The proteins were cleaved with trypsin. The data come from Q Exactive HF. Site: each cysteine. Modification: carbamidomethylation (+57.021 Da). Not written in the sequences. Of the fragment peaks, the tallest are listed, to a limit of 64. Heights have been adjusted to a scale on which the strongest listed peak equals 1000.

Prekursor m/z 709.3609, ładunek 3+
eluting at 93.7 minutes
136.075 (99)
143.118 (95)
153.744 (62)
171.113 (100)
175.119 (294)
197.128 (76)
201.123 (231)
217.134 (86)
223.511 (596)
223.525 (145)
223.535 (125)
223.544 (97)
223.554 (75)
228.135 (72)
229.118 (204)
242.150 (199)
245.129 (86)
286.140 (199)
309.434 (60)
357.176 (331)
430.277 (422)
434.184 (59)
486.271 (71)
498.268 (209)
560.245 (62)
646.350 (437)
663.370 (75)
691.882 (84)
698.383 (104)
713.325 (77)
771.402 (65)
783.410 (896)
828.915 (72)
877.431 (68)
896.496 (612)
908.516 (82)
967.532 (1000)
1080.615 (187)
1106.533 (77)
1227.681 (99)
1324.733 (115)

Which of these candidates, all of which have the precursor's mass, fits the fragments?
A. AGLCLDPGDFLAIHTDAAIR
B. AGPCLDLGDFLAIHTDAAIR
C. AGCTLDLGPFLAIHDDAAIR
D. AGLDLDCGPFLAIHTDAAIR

AGLDLDCGPFLAIHTDAAIR (D). The number of matched b and y ions is 9 for A, 8 for B, 3 for C and 13 for D.

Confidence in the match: very high, 99%
Marked peaks: 967.532 = y9+ | 783.410 = y7+ | 896.496 = y8+ | 646.350 = y6+ | 430.277 = y4+ | 357.176 = b4+ | 175.119 = y1+ | 201.123 = internal LD-CO | 229.118 = internal LD | 242.150 = b3+ | 286.140 = internal GLD | 1080.615 = y10+ | 1324.733 = y12+ | 171.113 = internal GL | 1227.681 = y11+ | 143.118 = internal GL-CO | 245.129 = internal PF | 217.134 = internal PF-CO | 828.915 = y15++ | 771.402 = y14++